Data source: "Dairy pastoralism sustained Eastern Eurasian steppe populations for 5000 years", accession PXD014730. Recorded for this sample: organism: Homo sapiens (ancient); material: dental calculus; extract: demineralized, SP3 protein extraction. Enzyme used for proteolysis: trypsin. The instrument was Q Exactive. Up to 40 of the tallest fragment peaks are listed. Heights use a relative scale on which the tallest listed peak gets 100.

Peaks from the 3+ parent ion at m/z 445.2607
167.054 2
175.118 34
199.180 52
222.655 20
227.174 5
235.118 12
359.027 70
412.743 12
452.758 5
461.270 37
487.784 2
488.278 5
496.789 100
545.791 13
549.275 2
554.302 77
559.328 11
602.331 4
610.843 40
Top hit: ILDAPHKDLRR
ID confidence: 99%
Runners-up: none in contention
Modified residues: none | Molecular formula: C58H100N20O16 | Error: -1.8 ppm | Explained intensity: 85% | Bond coverage: 8 of 10 | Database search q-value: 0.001 | Order not shown by the fragments: H6-K7, L9-R10
Interpreted peaks:
y1 175.12
a2 199.18
y3++ 222.66
b2 227.17
internal-PH 235.12
y6++ 412.74
y7-NH3++ 452.76
y7++ 461.27
y8-H2O++ 487.78
y8-NH3++ 488.28
y8++ 496.79
y9-NH3++ 545.79
y9++ 554.30
y4 559.33
y10-NH3++ 602.33
y10++ 610.84